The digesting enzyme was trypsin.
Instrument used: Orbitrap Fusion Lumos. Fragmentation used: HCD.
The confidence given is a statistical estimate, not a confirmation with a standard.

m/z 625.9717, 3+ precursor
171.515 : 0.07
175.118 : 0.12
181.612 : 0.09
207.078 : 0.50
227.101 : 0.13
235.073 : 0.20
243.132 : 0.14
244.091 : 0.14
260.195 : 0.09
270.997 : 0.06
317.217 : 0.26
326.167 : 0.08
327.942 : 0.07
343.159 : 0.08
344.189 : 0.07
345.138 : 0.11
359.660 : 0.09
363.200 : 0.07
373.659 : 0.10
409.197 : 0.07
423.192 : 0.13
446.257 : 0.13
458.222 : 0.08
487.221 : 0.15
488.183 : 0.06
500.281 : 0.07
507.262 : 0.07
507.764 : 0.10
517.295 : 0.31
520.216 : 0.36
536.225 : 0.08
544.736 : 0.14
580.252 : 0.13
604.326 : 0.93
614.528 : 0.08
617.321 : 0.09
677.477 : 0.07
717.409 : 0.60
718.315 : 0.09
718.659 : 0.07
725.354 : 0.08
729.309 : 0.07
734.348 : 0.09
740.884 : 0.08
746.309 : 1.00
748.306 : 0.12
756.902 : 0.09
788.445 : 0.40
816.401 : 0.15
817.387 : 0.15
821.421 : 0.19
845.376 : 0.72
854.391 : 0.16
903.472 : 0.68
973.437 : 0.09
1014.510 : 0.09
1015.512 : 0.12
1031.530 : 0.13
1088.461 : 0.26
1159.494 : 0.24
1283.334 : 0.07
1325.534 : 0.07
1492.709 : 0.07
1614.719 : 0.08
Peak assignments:
* 260.195 = y2+ +LK
* 317.217 = y3+ +G
* 446.257 = y4+ +E
* 517.295 = y5+ +A
* 604.326 = y6+ +S
* 717.409 = y7+ +L
* 788.445 = y8+ +A
* 903.472 = y9+ +D
* 1031.530 = y10+ +Q
* 756.902 = y14++
* 821.421 = y15++ +E
* 235.073 = b2+ +M(diox)A
* 520.216 = b4+ +ER
* 746.309 = b6+ +PE
* 373.659 = b6++
* 845.376 = b7+ +V
* 423.192 = b7++
* 973.437 = b8+ +Q
* 487.221 = b8++
* 1088.461 = b9+ +D
* 544.736 = b9++
* 1159.494 = b10+ +A
* 580.252 = b10++
* 1014.510 = y10-NH3+
* 507.262 = y10-H2O++
* 536.225 = b9-NH3++
* 207.078 = a2+
* 718.315 = a6+
* 817.387 = a7+
* 227.101 = int(PE)
* 244.091 = int(QD)
* 326.167 = int(PEV)
* 343.159 = int(VQD)
* 345.138 = int(SAEG)
Putative IDs:
  M(diox)AERPEVQDALSAEGLK (confidence 90%)
Mods: dioxidation on M1; Elemental formula: C77H130N22O30S; Monoisotopic mass: 1874.9044 Da; Mass error: -5.9 ppm; Intensity explained: 77%; Bond coverage: 13 of 16; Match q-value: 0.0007; Order not shown by the fragments: M1-A2, P5-E6, L16-K17